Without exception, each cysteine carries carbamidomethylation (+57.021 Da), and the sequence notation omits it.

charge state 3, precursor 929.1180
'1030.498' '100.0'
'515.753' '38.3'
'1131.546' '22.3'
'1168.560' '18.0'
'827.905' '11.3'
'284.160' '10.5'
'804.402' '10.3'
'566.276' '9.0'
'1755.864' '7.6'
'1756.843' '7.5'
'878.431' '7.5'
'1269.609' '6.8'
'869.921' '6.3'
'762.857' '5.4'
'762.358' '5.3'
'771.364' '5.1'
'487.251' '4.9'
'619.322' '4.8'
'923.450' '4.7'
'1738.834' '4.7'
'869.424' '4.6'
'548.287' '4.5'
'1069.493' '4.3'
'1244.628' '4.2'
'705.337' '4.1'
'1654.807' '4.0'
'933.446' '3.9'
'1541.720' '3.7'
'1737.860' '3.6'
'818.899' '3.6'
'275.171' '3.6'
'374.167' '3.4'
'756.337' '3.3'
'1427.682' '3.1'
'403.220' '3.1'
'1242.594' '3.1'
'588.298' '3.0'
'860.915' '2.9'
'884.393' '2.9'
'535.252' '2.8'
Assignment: TTVTDQGASHAVTGTNLTPEGQACIQK - 0.50; alternatively TTVTEQGGSHAVTGTNLTPEGQACIQK - 0.45
Observed mass: 2784.332 Da
Fragment matches, taking the likeliest candidate:
mz,ion
275.171,y2+
284.160,b3-H2O+
374.167,internal-TGTN
403.220,b4+
515.753,y9++
535.252,b11++
548.287,y4+
566.276,y10++
619.322,y5+
705.337,b15-H2O++
762.358,b16-H2O++
762.857,b16-NH3++
771.364,b16++
804.402,y7+
818.899,b17-H2O++
827.905,b17++
869.424,b18-H2O++
869.921,b18-NH3++
878.431,b18++
923.450,prec-NH3+++
933.446,y8+
1030.498,y9+
1069.493,b11+
1131.546,y10+
1168.560,b12+
1242.594,y24++
1244.628,y11+
1269.609,b13+
1427.682,b15+
1541.720,b16+
1654.807,b17+
1738.834,b18-NH3+
1755.864,b18+

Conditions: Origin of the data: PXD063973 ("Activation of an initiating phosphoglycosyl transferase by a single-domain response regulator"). Sampled organism(s): Myxococcus xanthus DK 1622. Conditions of this sample: strain: DK1622 background; material: cells. The protein sample was treated with trypsin for digestion. Mass spectrometer Orbitrap Exploris 480, fragmentation HCD.